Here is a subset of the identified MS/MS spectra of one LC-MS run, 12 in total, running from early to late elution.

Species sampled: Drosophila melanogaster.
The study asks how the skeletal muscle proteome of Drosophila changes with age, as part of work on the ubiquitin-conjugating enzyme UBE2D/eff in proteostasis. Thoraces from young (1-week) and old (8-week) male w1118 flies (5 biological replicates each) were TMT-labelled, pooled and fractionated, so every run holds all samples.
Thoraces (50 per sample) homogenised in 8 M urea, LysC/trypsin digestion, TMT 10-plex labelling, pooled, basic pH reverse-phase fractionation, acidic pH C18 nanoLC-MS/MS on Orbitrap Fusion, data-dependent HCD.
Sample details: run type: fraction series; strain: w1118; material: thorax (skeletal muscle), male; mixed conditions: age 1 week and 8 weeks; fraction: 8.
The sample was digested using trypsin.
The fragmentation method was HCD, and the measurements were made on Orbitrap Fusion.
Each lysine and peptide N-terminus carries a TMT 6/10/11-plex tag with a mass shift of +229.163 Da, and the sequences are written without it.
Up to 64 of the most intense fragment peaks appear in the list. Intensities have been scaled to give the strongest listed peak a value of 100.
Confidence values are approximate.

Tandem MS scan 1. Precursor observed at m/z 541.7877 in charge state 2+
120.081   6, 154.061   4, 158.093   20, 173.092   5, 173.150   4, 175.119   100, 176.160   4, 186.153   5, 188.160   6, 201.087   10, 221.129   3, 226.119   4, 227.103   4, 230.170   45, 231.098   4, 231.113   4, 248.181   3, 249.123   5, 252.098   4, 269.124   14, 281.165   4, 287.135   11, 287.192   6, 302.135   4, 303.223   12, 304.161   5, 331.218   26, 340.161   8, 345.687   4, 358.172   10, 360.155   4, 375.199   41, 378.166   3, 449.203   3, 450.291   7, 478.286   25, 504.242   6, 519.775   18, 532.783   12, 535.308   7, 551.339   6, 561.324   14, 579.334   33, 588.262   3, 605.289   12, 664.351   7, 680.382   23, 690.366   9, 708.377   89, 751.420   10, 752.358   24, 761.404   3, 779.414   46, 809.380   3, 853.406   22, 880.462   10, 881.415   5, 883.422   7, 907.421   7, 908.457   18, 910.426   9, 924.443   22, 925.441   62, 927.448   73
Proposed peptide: TFTEAER (confidence 0.99)
Chemical formula: C44[13C]4H76N11[15N]O16
Explained intensity: 68%
Fragment annotation: immonium F = 120.08; y1-NH3 = 158.09; internal EA-CO = 173.09; y1 = 175.12; internal EA = 201.09; internal FT-CO = 221.13; cleaved tag = 230.17; internal TE = 231.10; internal FT-H2O = 231.11; internal FT = 249.12; y2-NH3 = 287.14; internal TEA = 302.14; a1 = 303.22; y2 = 304.16; b1 = 331.22; y3-NH3 = 358.17; internal FTE-H2O = 360.16; y3 = 375.20; internal FTE = 378.17; internal FTEA = 449.20; a2 = 450.29; b2 = 478.29; y4 = 504.24; parent-H2O++ = 532.78; a3 = 551.34; b3-H2O = 561.32; b3 = 579.33; y5-NH3 = 588.26; y5 = 605.29; a4 = 680.38; b4-H2O = 690.37; b4 = 708.38; a5 = 751.42; y6 = 752.36; b5-H2O = 761.40; b5 = 779.41; a6 = 880.46; b6 = 908.46

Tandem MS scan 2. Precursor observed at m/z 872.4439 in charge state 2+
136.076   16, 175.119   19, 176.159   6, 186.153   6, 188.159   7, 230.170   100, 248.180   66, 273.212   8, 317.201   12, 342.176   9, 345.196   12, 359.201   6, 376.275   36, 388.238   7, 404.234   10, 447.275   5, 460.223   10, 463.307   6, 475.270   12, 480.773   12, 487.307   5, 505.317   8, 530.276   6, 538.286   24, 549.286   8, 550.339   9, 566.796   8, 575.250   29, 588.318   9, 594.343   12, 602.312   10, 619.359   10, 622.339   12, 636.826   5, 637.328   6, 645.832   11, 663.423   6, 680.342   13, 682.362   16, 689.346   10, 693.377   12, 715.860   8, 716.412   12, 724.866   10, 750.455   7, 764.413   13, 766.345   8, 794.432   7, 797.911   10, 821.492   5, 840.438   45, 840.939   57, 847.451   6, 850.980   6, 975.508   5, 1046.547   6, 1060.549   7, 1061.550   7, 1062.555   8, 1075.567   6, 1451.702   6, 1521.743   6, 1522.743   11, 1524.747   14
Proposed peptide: SSAFAAM(+15.99)QAFQPSR (confidence 0.90)
Chemical formula: C73[13C]4H119N20[15N]O23S
Explained intensity: 39%
From protein: PDZ and LIM domain protein Zasp (Zasp52, A1ZA47)
Position in protein: 1100-1113
Taxon: Drosophila melanogaster
Fragment annotation: y1 = 175.12; cleaved tag = 230.17; b1 = 317.20; y3-NH3 = 342.18; y3 = 359.20; b2 = 404.23; a3 = 447.28; b3 = 475.27; a4 = 594.34; b4 = 622.34; b5 = 693.38; b6 = 764.41; parent-CH4SO++ = 840.44; parent-CH4SO++ M+1 = 840.94; b7-CH4SO = 847.45; b8-CH4SO = 975.51; b9-CH4SO = 1046.55

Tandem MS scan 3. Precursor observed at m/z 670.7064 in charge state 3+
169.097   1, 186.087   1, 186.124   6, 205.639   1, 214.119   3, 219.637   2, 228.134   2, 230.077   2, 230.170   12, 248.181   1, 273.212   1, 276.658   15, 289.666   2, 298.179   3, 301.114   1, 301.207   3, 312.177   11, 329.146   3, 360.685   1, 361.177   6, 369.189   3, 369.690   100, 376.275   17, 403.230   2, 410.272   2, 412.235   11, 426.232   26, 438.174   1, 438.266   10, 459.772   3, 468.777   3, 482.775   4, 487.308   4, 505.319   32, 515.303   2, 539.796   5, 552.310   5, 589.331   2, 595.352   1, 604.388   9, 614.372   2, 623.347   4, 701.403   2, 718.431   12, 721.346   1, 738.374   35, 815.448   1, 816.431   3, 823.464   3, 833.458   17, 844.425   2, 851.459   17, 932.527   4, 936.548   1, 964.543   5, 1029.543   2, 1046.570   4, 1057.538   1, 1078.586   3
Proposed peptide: AHNADLINVDNVEK (confidence 0.99)
Chemical formula: C81[13C]8H146N22[15N]2O28
Explained intensity: 92%
Fragment annotation: internal NA = 186.09; internal NV-CO = 186.12; internal NV = 214.12; b2++ = 219.64; internal IN = 228.13; internal DN = 230.08; cleaved tag = 230.17; a1 = 273.21; b3++ = 276.66; internal NAD = 301.11; b1 = 301.21; b4++ = 312.18; internal NVD = 329.15; b5-H2O++ = 360.69; b5-NH3++ = 361.18; b5++ = 369.69; y1 = 376.28; a2 = 410.27; b6++ = 426.23; internal HNAD = 438.17; b2 = 438.27; b7++ = 482.78; y2-H2O = 487.31; y2 = 505.32; b8++ = 539.80; b3 = 552.31; b9++ = 589.33; a4 = 595.35; y3 = 604.39; b4 = 623.35; y4-NH3 = 701.40; y4 = 718.43; b5-NH3 = 721.35; b5 = 738.37; y5-H2O = 815.45; y5-NH3 = 816.43; a6 = 823.46; y5 = 833.46; b6 = 851.46; y6 = 932.53; a7 = 936.55; b7 = 964.54; y7-NH3 = 1029.54; y7 = 1046.57; b8 = 1078.59

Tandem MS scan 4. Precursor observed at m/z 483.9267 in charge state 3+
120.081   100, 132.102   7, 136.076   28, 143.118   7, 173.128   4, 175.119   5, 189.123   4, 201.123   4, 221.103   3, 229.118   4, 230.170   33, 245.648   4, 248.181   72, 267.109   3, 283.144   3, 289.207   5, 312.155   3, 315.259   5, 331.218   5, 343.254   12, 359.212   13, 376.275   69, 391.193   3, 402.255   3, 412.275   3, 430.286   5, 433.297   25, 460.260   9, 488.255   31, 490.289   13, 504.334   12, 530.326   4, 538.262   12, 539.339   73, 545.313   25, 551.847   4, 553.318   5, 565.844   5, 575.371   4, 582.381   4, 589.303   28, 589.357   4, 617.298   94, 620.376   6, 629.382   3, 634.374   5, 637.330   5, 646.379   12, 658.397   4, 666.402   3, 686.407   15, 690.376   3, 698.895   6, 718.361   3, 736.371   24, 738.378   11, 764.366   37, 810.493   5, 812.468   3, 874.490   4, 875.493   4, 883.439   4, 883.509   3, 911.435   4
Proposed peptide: EEEFFYK (confidence 0.98)
Chemical formula: C64[13C]8H102N10[15N]2O19
Explained intensity: 62%
Fragment annotation: immonium F = 120.08; immonium Y = 136.08; cleaved tag = 230.17; a1 = 331.22; b1 = 359.21; y1 = 376.28; a2 = 460.26; b2 = 488.26; y2 = 539.34; a3 = 589.30; b3 = 617.30; y3 = 686.41; a4 = 736.37; b4 = 764.37; a5 = 883.44; b5 = 911.44

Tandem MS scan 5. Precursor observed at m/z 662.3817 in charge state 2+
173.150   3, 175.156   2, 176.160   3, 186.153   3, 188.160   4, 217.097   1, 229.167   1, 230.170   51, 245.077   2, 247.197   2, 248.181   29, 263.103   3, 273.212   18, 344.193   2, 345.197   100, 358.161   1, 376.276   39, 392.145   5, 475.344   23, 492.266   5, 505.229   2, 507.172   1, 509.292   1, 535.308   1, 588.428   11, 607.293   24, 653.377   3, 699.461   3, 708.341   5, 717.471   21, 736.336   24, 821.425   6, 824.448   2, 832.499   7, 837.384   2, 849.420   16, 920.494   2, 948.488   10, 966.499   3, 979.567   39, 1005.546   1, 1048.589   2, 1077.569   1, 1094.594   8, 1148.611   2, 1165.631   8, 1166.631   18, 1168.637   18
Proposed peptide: DFDEIVK (confidence 0.99)
Chemical formula: C55[13C]8H100N10[15N]2O18
Explained intensity: 74%
Fragment annotation: cleaved tag = 230.17; internal DE = 245.08; internal FD = 263.10; b1 = 345.20; internal DEI = 358.16; y1 = 376.28; internal FDE = 392.15; y2 = 475.34; b2 = 492.27; internal FDEI = 505.23; y3 = 588.43; b3 = 607.29; parent-H2O++ = 653.38; y4-H2O = 699.46; a4 = 708.34; y4 = 717.47; b4 = 736.34; a5 = 821.43; y5 = 832.50; b5 = 849.42; a6 = 920.49; b6 = 948.49; y6 = 979.57

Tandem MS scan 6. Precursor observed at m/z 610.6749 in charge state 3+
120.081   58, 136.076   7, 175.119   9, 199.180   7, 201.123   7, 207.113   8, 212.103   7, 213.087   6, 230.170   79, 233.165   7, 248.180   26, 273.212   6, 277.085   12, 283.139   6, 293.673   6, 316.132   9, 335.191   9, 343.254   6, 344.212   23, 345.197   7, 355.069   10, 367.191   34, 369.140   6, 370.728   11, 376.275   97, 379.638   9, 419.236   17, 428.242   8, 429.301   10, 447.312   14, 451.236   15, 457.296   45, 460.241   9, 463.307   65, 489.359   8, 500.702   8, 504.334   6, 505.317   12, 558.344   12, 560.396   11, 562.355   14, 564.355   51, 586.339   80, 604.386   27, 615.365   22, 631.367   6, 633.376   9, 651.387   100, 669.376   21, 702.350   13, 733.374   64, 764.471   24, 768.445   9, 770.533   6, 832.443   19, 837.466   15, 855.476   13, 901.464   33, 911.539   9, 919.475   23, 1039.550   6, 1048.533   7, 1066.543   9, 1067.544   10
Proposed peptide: NLEM(+15.99)VSFLSTSK (confidence 0.99)
Chemical formula: C75[13C]8H138N16[15N]2O25S
Explained intensity: 68%
From protein: alanine transaminase (Alat, Q9VYD9)
Position in protein: 382-393
Taxon: Drosophila melanogaster
Fragment annotation: immonium F = 120.08; internal LS = 201.12; cleaved tag = 230.17; internal EM(+15.99) = 277.09; b1 = 344.21; y1 = 376.28; a2 = 429.30; b2 = 457.30; y2 = 463.31; a3 = 558.34; y3 = 564.36; b3 = 586.34; y4-H2O = 633.38; y4 = 651.39; b4-CH4SO = 669.38; b4 = 733.37; y5 = 764.47; b5-CH4SO = 768.45; b5 = 832.44; b6-CH4SO = 855.48; b6-H2O = 901.46; y6 = 911.54; b6 = 919.48; b7-H2O = 1048.53; b7 = 1066.54; b7 M+1 = 1067.54

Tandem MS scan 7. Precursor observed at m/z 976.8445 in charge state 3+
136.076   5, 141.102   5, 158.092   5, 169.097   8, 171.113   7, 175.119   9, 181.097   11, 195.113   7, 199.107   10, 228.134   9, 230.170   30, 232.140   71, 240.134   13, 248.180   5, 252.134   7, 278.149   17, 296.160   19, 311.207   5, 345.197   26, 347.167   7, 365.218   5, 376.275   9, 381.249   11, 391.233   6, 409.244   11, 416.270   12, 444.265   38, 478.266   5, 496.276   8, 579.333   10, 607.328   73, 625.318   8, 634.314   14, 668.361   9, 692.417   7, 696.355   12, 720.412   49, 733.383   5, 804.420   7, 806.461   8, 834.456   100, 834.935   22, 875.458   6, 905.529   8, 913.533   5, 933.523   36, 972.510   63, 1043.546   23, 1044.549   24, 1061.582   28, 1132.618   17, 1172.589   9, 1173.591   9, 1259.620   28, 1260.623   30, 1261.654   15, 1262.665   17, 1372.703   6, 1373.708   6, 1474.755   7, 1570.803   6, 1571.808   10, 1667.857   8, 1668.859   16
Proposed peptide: DVYLNVQAEPPTISEAPAAVSTVDGR (confidence 0.99)
Chemical formula: C125[13C]4H207N32[15N]O44
Explained intensity: 89%
Fragment annotation: immonium Y = 136.08; internal AP-CO = 141.10; y1-NH3 = 158.09; internal AP = 169.10; internal AV = 171.11; y1 = 175.12; internal PT-H2O = 181.10; internal PP = 195.11; internal PT = 199.11; internal LN = 228.13; cleaved tag = 230.17; y2 = 232.14; internal APA = 240.13; internal PPT-H2O = 278.15; internal PPT = 296.16; b1 = 345.20; y3 = 347.17; internal PPTI = 409.24; a2 = 416.27; b2 = 444.27; internal PPTIS = 496.28; a3 = 579.33; b3 = 607.33; internal PPTISE = 625.32; y6 = 634.31; a4 = 692.42; b4 = 720.41; y7 = 733.38; y8 = 804.42; a5 = 806.46; b5 = 834.46; y9 = 875.46; a6 = 905.53; b6 = 933.52; y10 = 972.51; y11 = 1043.55; b7-NH3 = 1044.55; b7 = 1061.58; b8 = 1132.62; y12 = 1172.59; y12 M+1 = 1173.59; y13 = 1259.62; y13 M+1 = 1260.62; b9 = 1261.65; b9 M+1 = 1262.67; y14 = 1372.70; y14 M+1 = 1373.71; y16 = 1570.80; y16 M+1 = 1571.81; y17 = 1667.86

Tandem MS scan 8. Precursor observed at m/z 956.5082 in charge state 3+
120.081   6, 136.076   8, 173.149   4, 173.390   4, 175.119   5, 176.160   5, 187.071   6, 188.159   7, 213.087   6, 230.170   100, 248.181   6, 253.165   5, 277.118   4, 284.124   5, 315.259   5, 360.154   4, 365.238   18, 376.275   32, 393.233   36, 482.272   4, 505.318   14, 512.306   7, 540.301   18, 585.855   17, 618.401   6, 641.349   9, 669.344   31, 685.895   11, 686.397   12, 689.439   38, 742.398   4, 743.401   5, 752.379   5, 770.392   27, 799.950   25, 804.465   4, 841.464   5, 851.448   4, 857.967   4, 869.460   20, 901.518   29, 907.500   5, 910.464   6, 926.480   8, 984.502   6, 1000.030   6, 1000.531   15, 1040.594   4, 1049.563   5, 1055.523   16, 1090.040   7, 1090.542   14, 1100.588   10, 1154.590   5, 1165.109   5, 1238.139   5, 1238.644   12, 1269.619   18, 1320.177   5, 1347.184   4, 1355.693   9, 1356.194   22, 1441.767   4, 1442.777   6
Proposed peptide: YFETVGEVDVEAELRPDAIEK (confidence 0.99)
Chemical formula: C123[13C]8H205N27[15N]2O42
Explained intensity: 83%
From protein: Short stop, isoform H (shot, A1Z9J3)
Position in protein: 412-432
Taxon: Drosophila melanogaster
Fragment annotation: immonium F = 120.08; immonium Y = 136.08; internal GE = 187.07; internal PD = 213.09; cleaved tag = 230.17; y2++ = 253.17; internal FE = 277.12; internal PDA = 284.12; a1 = 365.24; y1 = 376.28; b1 = 393.23; internal LRPD = 482.27; y2 = 505.32; a2 = 512.31; b2 = 540.30; y8++ = 585.86; y3 = 618.40; a3 = 641.35; b3 = 669.34; y10++ = 685.90; y10++ M+1 = 686.40; y4 = 689.44; a4 = 742.40; b4-H2O = 752.38; b4 = 770.39; y12++ = 799.95; y5 = 804.47; a5 = 841.46; b5-H2O = 851.45; b5 = 869.46; y6 = 901.52; b6 = 926.48; y16++ = 1000.03; y16++ M+1 = 1000.53; y7-NH3 = 1040.59; y17++ = 1049.56; b7 = 1055.52; b17++ = 1090.04; b17++ M+1 = 1090.54; b8 = 1154.59; y20++ = 1238.14; y20++ M+1 = 1238.64; b9 = 1269.62

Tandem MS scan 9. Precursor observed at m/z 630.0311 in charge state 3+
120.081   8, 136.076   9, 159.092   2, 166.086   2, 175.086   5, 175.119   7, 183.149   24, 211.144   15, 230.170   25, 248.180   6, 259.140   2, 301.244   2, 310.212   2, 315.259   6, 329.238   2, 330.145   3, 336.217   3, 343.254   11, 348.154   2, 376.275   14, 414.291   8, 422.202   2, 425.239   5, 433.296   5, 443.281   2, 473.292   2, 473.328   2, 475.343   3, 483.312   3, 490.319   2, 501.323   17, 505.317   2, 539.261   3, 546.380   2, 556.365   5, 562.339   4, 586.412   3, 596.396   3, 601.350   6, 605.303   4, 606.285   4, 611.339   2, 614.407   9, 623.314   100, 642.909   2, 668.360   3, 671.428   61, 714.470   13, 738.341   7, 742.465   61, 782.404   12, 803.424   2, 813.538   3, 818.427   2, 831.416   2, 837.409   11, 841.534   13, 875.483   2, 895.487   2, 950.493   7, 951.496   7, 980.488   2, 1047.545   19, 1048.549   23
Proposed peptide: IASLGAVPLVDPSYTR (confidence 0.99)
Chemical formula: C83[13C]4H143N20[15N]O25
Explained intensity: 82%
Fragment annotation: immonium Y = 136.08; y1 = 175.12; internal PL-CO = 183.15; internal PL = 211.14; cleaved tag = 230.17; y2-NH3 = 259.14; internal VPL = 310.21; a1 = 315.26; internal PSY-H2O = 330.15; b1 = 343.25; internal PSY = 348.15; b2 = 414.29; y3-NH3 = 422.20; internal PLVD = 425.24; a3 = 473.33; b3-H2O = 483.31; b3 = 501.32; a4 = 586.41; b4-H2O = 596.40; y5-H2O = 605.30; y5-NH3 = 606.29; b4 = 614.41; y5 = 623.31; b5 = 671.43; a6 = 714.47; y6 = 738.34; b6 = 742.47; a7 = 813.54; y7 = 837.41; b7 = 841.53; y8 = 950.49; y8 M+1 = 951.50; y9 = 1047.55; y9 M+1 = 1048.55

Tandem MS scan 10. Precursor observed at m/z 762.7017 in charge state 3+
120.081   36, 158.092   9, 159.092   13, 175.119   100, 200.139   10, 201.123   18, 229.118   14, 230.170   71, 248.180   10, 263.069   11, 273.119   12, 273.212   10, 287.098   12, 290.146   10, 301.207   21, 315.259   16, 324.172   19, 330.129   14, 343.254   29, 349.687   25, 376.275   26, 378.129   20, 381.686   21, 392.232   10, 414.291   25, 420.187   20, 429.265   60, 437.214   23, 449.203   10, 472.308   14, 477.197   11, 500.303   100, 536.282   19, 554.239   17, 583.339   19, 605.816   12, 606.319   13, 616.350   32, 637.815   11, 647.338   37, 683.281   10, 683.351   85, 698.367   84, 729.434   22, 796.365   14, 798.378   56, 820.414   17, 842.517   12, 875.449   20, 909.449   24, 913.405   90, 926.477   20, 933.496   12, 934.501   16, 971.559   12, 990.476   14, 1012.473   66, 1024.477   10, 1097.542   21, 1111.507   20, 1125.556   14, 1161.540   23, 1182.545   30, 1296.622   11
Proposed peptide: AQAM(+15.99)DLDGNLVDDFVFDR (confidence 0.99)
Chemical formula: C96[13C]4H153N24[15N]O34S
Explained intensity: 70%
From protein: L-2-hydroxyglutarate dehydrogenase, mitochondrial (L2HGDH, Q9VJ28)
Position in protein: 394-411
Taxon: Drosophila melanogaster
Fragment annotation: immonium F = 120.08; y1-NH3 = 158.09; y1 = 175.12; internal DL-CO = 201.12; internal DL = 229.12; cleaved tag = 230.17; internal M(+15.99)D = 263.07; y2-NH3 = 273.12; a1 = 273.21; internal DGN = 287.10; y2 = 290.15; b1 = 301.21; internal VDD = 330.13; internal DDF = 378.13; y3-NH3 = 420.19; b2 = 429.27; y3 = 437.21; a3 = 472.31; internal VDDF = 477.20; b3 = 500.30; y4 = 536.28; b4-CH4SO = 583.34; b4 = 647.34; y5 = 683.35; b5-CH4SO = 698.37; y6 = 798.38; b6 = 875.45; y7 = 913.41; b7-CH4SO = 926.48; b7 = 990.48; y8 = 1012.47; b9-CH4SO = 1097.54; y9 = 1125.56; b9 = 1161.54; y11 = 1296.62

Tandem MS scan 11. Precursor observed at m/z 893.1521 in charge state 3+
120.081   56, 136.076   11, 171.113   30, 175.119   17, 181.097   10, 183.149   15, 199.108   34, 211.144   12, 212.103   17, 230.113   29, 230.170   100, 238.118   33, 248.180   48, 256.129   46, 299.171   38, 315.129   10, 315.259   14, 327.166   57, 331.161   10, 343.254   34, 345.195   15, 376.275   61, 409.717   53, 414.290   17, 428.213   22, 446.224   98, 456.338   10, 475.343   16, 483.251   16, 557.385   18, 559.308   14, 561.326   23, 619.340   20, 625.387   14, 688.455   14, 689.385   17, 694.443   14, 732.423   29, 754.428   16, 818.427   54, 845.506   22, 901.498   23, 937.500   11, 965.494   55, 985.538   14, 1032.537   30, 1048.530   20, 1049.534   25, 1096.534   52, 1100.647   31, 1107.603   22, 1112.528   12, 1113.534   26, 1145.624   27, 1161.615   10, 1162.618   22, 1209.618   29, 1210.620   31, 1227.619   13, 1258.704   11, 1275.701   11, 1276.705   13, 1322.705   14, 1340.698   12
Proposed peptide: QNFLLFDMTTHPLSDNVVK (confidence 0.90)
Chemical formula: C116[13C]8H195N27[15N]2O34S
Explained intensity: 23%
From protein: Golgi phosphoprotein 3 homolog sauron (sau, Q9VQ93)
Position in protein: 188-206
Taxon: Drosophila melanogaster
Fragment annotation: immonium F = 120.08; cleaved tag = 230.17; y1 = 376.28; y2 = 475.34; y3-NH3 = 557.39; b3 = 619.34; y4 = 688.46; b4 = 732.42; b5 = 845.51; y8 = 1100.65; b7 = 1107.60

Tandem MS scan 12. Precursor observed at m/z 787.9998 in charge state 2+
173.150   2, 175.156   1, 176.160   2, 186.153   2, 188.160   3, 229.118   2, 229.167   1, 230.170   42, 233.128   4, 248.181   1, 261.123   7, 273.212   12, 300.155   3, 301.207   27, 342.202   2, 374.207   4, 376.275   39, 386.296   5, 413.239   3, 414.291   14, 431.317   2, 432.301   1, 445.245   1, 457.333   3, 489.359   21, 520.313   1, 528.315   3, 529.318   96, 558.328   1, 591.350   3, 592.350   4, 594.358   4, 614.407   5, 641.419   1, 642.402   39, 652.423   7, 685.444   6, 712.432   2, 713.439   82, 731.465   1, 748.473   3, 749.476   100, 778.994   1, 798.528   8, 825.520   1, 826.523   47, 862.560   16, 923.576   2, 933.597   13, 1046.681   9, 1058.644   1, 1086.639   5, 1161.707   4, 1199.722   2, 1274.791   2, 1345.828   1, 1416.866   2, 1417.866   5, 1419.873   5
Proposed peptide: ALDIALPYIK (confidence 0.99)
Chemical formula: C70[13C]8H129N13[15N]2O18
Explained intensity: 92%
Fragment annotation: internal LD = 229.12; cleaved tag = 230.17; internal PY-CO = 233.13; internal PY = 261.12; a1 = 273.21; internal DIA = 300.16; b1 = 301.21; internal LDI = 342.20; internal LPY = 374.21; y1 = 376.28; a2 = 386.30; internal LDIA = 413.24; b2 = 414.29; internal ALPY = 445.25; y2 = 489.36; b3 = 529.32; a4 = 614.41; b4 = 642.40; y3 = 652.42; a5 = 685.44; b5 = 713.44; y4-H2O = 731.47; y4 = 749.48; parent-H2O++ = 778.99; a6 = 798.53; b6 = 826.52; y5 = 862.56; b7 = 923.58; y6 = 933.60; y7 = 1046.68; a8 = 1058.64; b8 = 1086.64; y8 = 1161.71; b9 = 1199.72; y9 = 1274.79